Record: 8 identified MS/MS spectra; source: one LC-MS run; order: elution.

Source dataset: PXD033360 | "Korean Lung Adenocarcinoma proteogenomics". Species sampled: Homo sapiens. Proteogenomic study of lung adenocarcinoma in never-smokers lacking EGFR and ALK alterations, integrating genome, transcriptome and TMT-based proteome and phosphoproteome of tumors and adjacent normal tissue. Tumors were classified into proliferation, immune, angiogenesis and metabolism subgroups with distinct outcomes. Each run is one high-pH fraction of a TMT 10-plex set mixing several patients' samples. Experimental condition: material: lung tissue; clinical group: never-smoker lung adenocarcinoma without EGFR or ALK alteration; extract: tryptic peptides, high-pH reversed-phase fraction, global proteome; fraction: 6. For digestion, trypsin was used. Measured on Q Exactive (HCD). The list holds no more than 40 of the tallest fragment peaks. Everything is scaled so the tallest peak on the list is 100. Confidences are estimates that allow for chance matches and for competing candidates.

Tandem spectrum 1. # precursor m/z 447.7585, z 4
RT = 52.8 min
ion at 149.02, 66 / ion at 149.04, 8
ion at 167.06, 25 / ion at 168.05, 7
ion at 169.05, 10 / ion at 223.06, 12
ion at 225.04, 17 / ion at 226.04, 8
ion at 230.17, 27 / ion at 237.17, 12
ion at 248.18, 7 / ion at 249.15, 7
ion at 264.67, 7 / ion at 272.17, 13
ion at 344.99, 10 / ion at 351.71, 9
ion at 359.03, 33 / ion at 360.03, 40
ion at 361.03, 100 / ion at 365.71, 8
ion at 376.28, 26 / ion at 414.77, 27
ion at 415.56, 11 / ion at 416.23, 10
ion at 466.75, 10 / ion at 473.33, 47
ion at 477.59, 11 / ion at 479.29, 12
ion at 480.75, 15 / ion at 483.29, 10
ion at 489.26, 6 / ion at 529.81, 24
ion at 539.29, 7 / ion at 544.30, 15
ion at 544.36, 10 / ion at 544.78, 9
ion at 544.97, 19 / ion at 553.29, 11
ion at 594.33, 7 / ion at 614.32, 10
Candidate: [TMT6plex]-RNTETEQRAPK[TMT6plex]
Confidence: 99%
Precursor mass error: -0.4 ppm
Matched intensity: 37%
Backbone bonds with an ion: 8 of 10
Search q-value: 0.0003
Protein's organism: Homo sapiens
Observed mass: 1787.005 Da
Marked peaks:
| m/z | ion |
|---|---|
| 230.17 | cleaved tag |
| 237.17 | y2(2+) |
| 365.71 | b4(2+) |
| 376.28 | y1 |
| 414.77 | y5(2+) |
| 415.56 | b8(3+) |
| 416.23 | b5(2+) |
| 473.33 | y2 |
| 479.29 | y6(2+) |
| 480.75 | b6(2+) |
| 483.29 | b2-NH3 |
| 529.81 | y7(2+) |
| 544.36 | y3 |
| 544.78 | b7(2+) |
| 594.33 | y8(2+) |
| 614.32 | b8-NH3(2+) |

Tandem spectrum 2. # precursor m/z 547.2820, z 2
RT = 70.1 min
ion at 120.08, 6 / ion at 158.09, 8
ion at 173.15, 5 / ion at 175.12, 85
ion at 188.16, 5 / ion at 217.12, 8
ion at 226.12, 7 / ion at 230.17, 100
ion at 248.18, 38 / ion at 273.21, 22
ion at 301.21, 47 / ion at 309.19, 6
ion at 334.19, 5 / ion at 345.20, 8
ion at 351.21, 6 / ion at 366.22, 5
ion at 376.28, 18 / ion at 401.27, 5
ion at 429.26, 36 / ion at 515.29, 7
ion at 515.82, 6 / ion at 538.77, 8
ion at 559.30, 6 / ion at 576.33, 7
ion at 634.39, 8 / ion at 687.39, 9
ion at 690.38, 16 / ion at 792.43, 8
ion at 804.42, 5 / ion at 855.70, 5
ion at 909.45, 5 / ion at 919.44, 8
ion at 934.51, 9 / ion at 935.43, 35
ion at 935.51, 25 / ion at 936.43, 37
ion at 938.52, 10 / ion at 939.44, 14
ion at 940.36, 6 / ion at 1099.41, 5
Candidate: [TMT6plex]-AQFNNDR
Confidence: 98%
Precursor mass error: -1.9 ppm
Matched intensity: 55%
Backbone bonds with an ion: 6 of 6
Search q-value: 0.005
Protein's organism: Homo sapiens
Observed mass: 1092.549 Da
Marked peaks:
| m/z | ion |
|---|---|
| 120.08 | imm F |
| 158.09 | y1-NH3 |
| 175.12 | y1 |
| 230.17 | cleaved tag |
| 273.21 | a1 |
| 301.21 | b1 |
| 401.27 | a2 |
| 429.26 | b2 |
| 538.77 | precursor-NH3(2+) |
| 559.30 | b3-NH3 |
| 576.33 | b3 |
| 690.38 | b4 |
| 804.42 | b5 |
| 919.44 | b6 |

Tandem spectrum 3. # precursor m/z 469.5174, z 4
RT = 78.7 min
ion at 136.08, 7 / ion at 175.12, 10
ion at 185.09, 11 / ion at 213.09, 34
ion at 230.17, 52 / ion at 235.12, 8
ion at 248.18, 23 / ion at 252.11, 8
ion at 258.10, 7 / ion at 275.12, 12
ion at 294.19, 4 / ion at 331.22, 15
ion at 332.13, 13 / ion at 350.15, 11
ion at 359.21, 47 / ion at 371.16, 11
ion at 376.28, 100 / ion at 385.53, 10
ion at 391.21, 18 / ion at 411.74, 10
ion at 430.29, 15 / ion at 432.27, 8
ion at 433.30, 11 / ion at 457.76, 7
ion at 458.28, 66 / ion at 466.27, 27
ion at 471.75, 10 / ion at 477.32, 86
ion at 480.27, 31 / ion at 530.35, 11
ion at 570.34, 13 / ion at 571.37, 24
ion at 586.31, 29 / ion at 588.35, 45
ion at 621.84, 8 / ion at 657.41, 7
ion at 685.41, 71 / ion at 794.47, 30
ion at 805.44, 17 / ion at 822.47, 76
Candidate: [TMT6plex]-EVINHHPDVQTK[TMT6plex]
Confidence: 99%
Precursor mass error: -0.6 ppm
Matched intensity: 84%
Backbone bonds with an ion: 9 of 11
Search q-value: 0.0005
Protein's organism: Homo sapiens
Observed mass: 1874.040 Da
Marked peaks:
| m/z | ion |
|---|---|
| 185.09 | PD-CO internal |
| 213.09 | PD internal |
| 230.17 | cleaved tag |
| 235.12 | HP internal |
| 252.11 | NH internal |
| 275.12 | HH internal |
| 294.19 | y3-H2O(2+) |
| 331.22 | a1 |
| 350.15 | HPD internal |
| 359.21 | b1 |
| 376.28 | y1 |
| 391.21 | b8(3+) |
| 411.74 | b5(2+) |
| 430.29 | a2 |
| 458.28 | b2 |
| 471.75 | b6-NH3(2+) |
| 477.32 | y2 |
| 480.27 | b6(2+) |
| 571.37 | b3 |
| 586.31 | b8(2+) |
| 588.35 | y3-NH3 |
| 657.41 | a4 |
| 685.41 | b4 |
| 794.47 | a5 |
| 805.44 | b5-NH3 |
| 822.47 | b5 |

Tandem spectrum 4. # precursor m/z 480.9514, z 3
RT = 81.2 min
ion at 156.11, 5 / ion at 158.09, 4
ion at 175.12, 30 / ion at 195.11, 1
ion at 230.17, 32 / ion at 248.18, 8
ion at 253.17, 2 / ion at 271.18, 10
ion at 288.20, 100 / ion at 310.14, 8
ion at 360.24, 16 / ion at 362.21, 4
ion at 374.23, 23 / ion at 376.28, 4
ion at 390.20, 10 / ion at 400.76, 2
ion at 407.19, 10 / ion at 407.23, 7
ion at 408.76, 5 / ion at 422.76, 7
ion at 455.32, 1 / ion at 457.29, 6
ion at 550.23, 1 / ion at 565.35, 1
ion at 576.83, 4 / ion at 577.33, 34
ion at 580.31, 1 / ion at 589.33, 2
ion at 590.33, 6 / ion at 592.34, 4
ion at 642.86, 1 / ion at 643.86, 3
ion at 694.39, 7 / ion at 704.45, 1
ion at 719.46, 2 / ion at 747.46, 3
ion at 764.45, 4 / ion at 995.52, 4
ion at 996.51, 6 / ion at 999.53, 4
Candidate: [TMT6plex]-C[Carbamidomethyl]K[TMT6plex]PPPDIR
Confidence: 95%
Precursor mass error: -0.1 ppm
Matched intensity: 75%
Backbone bonds with an ion: 5 of 7
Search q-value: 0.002
Protein's organism: Homo sapiens
Observed mass: 1439.832 Da
Marked peaks:
| m/z | ion |
|---|---|
| 158.09 | y1-NH3 |
| 175.12 | y1 |
| 195.11 | PP internal |
| 230.17 | cleaved tag |
| 271.18 | y2-NH3 |
| 288.20 | y2 |
| 310.14 | PPD internal |
| 362.21 | a1 |
| 374.23 | b2(2+) |
| 390.20 | b1 |
| 407.19 | PPPD internal |
| 422.76 | b3(2+) |
| 455.32 | K[TMT6plex]P internal |
| 577.33 | b6(2+) |
| 580.31 | y5-NH3 |
| 694.39 | y6 |
| 719.46 | a2 |
| 747.46 | b2 |

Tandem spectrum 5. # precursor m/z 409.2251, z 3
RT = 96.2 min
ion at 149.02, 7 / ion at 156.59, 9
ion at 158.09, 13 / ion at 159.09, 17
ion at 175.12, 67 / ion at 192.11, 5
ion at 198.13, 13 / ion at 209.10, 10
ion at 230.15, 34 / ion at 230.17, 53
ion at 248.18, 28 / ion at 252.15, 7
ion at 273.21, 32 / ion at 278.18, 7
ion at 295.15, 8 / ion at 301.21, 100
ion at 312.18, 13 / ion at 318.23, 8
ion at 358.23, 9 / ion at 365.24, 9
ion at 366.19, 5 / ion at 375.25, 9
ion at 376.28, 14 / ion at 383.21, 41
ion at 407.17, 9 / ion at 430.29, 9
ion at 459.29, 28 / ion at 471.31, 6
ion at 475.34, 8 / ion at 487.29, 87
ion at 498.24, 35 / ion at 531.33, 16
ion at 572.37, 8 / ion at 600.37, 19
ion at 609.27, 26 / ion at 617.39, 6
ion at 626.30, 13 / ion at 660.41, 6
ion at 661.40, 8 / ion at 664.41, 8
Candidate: [TMT6plex]-AWLQDAHR
Confidence: 99%
Precursor mass error: -2.6 ppm
Matched intensity: 73%
Backbone bonds with an ion: 7 of 7
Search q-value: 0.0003
Protein's organism: Homo sapiens
Observed mass: 1224.653 Da
Marked peaks:
| m/z | ion |
|---|---|
| 156.59 | y2(2+) |
| 158.09 | y1-NH3 |
| 159.09 | imm W |
| 175.12 | y1 |
| 192.11 | y3(2+) |
| 209.10 | AH internal |
| 230.17 | cleaved tag |
| 273.21 | a1 |
| 295.15 | y2-NH3 |
| 301.21 | b1 |
| 312.18 | y2 |
| 366.19 | y3-NH3 |
| 383.21 | y3 |
| 459.29 | a2 |
| 487.29 | b2 |
| 498.24 | y4 |
| 572.37 | a3 |
| 600.37 | b3 |
| 609.27 | y5-NH3 |
| 626.30 | y5 |

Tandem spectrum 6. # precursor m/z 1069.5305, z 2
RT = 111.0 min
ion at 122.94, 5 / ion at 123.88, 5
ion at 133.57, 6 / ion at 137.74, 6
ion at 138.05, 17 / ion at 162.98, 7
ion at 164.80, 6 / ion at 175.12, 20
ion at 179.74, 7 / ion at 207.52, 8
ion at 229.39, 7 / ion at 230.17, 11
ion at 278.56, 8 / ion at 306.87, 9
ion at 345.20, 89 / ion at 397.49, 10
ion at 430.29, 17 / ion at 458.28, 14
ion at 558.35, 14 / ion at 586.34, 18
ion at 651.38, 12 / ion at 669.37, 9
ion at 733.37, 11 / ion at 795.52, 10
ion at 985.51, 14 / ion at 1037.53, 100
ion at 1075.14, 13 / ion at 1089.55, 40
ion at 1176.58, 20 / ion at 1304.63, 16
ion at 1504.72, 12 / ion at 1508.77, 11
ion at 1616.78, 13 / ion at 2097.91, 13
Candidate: [TMT6plex]-DIQM[Oxidation]TQSPSTLSASVGDR
Confidence: 90%
Precursor mass error: -2.8 ppm
Matched intensity: 70%
Backbone bonds with an ion: 8 of 17
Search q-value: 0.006
Observed mass: 2137.046 Da
Marked peaks:
| m/z | ion |
|---|---|
| 175.12 | y1 |
| 230.17 | cleaved tag |
| 345.20 | b1 |
| 430.29 | a2 |
| 458.28 | b2 |
| 558.35 | a3 |
| 586.34 | b3 |
| 669.37 | b4-CH4SO |
| 733.37 | b4 |
| 985.51 | b7-CH4SO |
| 1037.53 | precursor-CH4SO(2+) |
| 1089.55 | y11 |
| 1176.58 | y12 |
| 1304.63 | y13 |
| 1616.78 | y16-CH4SO |

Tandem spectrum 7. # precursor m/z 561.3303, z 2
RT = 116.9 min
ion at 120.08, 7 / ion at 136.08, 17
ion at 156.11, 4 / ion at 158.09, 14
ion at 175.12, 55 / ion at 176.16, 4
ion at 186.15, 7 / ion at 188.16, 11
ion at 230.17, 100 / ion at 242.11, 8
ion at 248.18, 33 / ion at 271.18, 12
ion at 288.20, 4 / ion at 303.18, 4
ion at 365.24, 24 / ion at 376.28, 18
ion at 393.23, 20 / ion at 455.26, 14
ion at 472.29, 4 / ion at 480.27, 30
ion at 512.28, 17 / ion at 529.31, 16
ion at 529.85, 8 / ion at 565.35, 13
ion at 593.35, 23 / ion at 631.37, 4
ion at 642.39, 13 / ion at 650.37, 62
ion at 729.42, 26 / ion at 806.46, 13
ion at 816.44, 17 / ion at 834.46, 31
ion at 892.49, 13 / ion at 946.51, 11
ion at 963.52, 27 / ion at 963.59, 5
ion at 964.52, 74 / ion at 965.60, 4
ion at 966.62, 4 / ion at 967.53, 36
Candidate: [TMT6plex]-YSLGPSLR
Confidence: 99%
Precursor mass error: +1.5 ppm
Matched intensity: 66%
Backbone bonds with an ion: 6 of 7
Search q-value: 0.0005
Protein's organism: Homo sapiens
Observed mass: 1120.646 Da
Marked peaks:
| m/z | ion |
|---|---|
| 136.08 | imm Y |
| 158.09 | y1-NH3 |
| 175.12 | y1 |
| 230.17 | cleaved tag |
| 242.11 | GPS internal |
| 271.18 | y2-NH3 |
| 288.20 | y2 |
| 365.24 | a1 |
| 393.23 | b1 |
| 455.26 | y4-NH3 |
| 472.29 | y4 |
| 480.27 | b2 |
| 512.28 | y5-NH3 |
| 529.31 | y5 |
| 565.35 | a3 |
| 593.35 | b3 |
| 642.39 | y6 |
| 650.37 | b4 |
| 729.42 | y7 |
| 806.46 | a6 |
| 816.44 | b6-H2O |
| 834.46 | b6 |

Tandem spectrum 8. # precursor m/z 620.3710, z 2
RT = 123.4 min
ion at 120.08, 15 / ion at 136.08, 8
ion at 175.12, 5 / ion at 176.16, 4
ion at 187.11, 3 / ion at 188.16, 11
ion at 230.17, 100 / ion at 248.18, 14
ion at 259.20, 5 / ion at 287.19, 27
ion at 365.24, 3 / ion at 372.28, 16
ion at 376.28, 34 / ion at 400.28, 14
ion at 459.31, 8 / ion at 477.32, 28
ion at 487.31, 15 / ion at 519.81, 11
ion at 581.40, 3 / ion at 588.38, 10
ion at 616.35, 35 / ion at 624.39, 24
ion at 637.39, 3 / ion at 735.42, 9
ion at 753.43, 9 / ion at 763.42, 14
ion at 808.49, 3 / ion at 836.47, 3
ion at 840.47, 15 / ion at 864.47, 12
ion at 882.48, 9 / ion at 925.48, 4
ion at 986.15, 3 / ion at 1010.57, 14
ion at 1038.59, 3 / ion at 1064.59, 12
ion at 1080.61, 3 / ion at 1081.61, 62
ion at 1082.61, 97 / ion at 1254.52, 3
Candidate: [TMT6plex]-GLSEFTK[TMT6plex]
Confidence: 85%
Runners-up: [TMT6plex]-GISEFTK[TMT6plex] (prob. 10%)
These differ only by I and L, which have the same mass.
Precursor mass error: -0.2 ppm
Matched intensity: 57%
Backbone bonds with an ion: 6 of 6
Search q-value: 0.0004
Observed mass: 1238.727 Da
Marked peaks (first sequence):
| m/z | ion |
|---|---|
| 120.08 | imm F |
| 230.17 | cleaved tag |
| 259.20 | a1 |
| 287.19 | b1 |
| 372.28 | a2 |
| 376.28 | y1 |
| 400.28 | b2 |
| 459.31 | a3 |
| 477.32 | y2 |
| 487.31 | b3 |
| 616.35 | b4 |
| 624.39 | y3 |
| 735.42 | y4-H2O |
| 753.43 | y4 |
| 763.42 | b5 |
| 836.47 | a6 |
| 840.47 | y5 |
| 864.47 | b6 |